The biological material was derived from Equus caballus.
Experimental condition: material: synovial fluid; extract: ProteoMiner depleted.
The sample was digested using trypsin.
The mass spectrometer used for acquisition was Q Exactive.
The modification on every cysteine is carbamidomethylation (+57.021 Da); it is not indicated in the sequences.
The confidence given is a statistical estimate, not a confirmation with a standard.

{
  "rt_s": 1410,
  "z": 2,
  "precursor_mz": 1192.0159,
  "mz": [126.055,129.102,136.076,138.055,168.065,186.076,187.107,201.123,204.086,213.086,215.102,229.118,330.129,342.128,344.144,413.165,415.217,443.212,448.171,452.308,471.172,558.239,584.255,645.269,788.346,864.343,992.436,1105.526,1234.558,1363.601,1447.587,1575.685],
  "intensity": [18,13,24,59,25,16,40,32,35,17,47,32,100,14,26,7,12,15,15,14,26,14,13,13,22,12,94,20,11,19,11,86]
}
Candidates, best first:
1. DVDIDSYPDEELPCSARNCK 0.99
PTMs: only the fixed ones
Chemical formula: C97H151N27O39S2
Theoretical neutral mass: 2382.0104 Da
Error: +2.9 ppm
Matched intensity: 77%
Cleavages seen: 10 of 19
Measured neutral mass: 2382.017 Da
Residues the ladder does not order: D1-V2, P8-D9, P13-K20
Fragment annotation: y1-H2O = 129.102; immonium Y = 136.076; a2 = 187.107; int. DI-CO = 201.123; int. PD = 213.086; b2 = 215.102; int. DI = 229.118; b3 = 330.129; int. PDE = 342.128; int. DID = 344.144; a4 = 415.217; b4 = 443.212; int. PDEE = 471.172; b5 = 558.239; int. PDEEL = 584.255; b6 = 645.269; y13²⁺ = 788.346; y8 = 992.436; y9 = 1105.526; y10 = 1234.558; y11 = 1363.601; y13 = 1575.685